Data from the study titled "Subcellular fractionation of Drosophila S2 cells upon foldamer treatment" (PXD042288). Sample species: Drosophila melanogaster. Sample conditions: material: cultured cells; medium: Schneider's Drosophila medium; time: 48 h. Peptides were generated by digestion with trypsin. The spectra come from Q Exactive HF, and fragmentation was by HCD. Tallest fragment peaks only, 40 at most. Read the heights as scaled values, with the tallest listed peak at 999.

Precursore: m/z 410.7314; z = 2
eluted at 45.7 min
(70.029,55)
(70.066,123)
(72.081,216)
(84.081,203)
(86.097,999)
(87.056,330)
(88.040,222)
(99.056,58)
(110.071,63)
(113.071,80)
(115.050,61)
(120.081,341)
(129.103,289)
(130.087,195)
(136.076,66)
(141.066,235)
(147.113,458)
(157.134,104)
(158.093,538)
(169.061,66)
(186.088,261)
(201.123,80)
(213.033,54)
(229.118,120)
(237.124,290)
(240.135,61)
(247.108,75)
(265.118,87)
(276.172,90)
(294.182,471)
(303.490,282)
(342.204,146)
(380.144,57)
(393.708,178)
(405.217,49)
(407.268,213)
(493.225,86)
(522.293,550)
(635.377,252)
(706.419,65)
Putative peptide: NAIDLFK
Match confidence: 0.99
Mass error: -1.0 ppm | Bond coverage: 6 of 6 | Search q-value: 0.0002 | Organism: Drosophila melanogaster | Neutral mass: 819.448 Da | Residues the ladder does not order: none
Fragment matches:
ion	m/z
imm(L/I)	86.097
y4	522.293
a2	158.093
y2	294.182
y1	147.113
imm(F)	120.081
a1	87.056
y1-H2O	129.103
b2	186.088
y5	635.377
imm(D)	88.040
y3	407.268
imm(K-NH3)	84.081
y1-NH3	130.087
internal-IDL	342.204
internal-ID	229.118
y2-H2O	276.172
internal-ID-CO	201.123
b2-NH3	169.061
y6	706.419